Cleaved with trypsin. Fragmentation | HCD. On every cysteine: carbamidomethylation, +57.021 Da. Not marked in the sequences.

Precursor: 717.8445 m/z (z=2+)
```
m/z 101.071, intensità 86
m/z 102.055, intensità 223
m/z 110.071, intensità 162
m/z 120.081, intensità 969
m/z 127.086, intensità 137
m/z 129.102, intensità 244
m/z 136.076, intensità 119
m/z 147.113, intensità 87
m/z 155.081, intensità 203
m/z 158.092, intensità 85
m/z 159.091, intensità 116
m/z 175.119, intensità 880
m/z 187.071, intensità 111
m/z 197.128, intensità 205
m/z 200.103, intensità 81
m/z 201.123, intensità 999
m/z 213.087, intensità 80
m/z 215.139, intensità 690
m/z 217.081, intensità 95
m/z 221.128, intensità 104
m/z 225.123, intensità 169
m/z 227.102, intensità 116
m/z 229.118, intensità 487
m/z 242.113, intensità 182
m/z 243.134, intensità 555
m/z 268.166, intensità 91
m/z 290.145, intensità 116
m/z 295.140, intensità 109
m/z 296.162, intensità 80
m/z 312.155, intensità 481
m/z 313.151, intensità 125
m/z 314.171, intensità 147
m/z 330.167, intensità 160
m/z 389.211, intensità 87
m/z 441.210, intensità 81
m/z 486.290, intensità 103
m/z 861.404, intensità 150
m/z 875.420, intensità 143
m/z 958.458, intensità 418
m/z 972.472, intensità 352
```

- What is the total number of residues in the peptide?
  It contains 13 residues.

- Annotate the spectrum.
  * 175.119 = y(1)
* 290.145 = y(2)
* 389.211 = y(3)
* 861.404 = y(8)
* 958.458 = y(9)
* 229.118 = b(2)
* 330.167 = b(3)
* 158.092 = y(1)-17
* 312.155 = b(3)-18
* 201.123 = a(2)
* 127.086 = int(PG-28)
* 155.081 = int(PG)
* 197.128 = int(LT-18)
* 200.103 = int(AQ)
* 215.139 = int(LT)
* 242.113 = int(PGS)
* 313.151 = int(PGSA)
* 441.210 = int(PGSAQ)
* 101.071 = imm. Q
* 102.055 = imm. E
* 120.081 = imm. F

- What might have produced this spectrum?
    DLTFPGSAQEVDR [0.99]

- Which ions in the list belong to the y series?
  y1, y2, y3, y8 and y9.

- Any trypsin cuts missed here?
  No.

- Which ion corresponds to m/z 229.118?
  The ion b(2) accounts for m/z 229.118: the first 2 residues (DL), charge 1+.

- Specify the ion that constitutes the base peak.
  Identity of m/z 201.123: a(2) - the first 2 residues (DL), charge 1+, minus CO.